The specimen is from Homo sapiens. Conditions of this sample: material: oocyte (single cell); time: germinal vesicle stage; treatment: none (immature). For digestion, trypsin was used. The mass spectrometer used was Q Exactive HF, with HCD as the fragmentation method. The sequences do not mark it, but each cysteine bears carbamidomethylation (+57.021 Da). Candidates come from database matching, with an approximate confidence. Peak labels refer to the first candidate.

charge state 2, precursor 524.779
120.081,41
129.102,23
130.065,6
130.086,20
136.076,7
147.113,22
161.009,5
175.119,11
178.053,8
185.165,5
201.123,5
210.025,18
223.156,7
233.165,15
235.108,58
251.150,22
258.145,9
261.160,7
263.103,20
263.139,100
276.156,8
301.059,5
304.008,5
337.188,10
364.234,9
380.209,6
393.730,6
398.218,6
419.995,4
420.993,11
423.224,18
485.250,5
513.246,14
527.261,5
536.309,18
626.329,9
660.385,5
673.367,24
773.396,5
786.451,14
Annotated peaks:
147.113  y1 +K
276.156  y2 +E
423.224  y3 +F
536.309  y4 +L
673.367  y5 +H
337.188  y5(2+)
786.451  y6 +L
393.730  y6(2+)
263.103  b2 +DF
513.246  b4 +LH
626.329  b5 +L
773.396  b6 +F
129.102  y1-18
130.086  y1-17
258.145  y2-18
235.108  a2
485.250  a4
223.156  LH-28 internal
233.165  FL-28 internal
251.150  LH internal
261.160  FL internal
364.234  LHL internal
398.218  FLH internal
527.261  HLFE internal
120.081  immonium F
Match: DFLHLFEK
Reliability: 0.99
PTMs: none | Calculated mass: 1047.5389 Da | Explained intensity: 66% | Bond coverage: 6 of 7 | Source protein: GTP-binding protein 10 (GTPBP10, A4D1E9) | Precursor neutral mass: 1047.543 Da | Order not fixed by the main ion series: D1-F2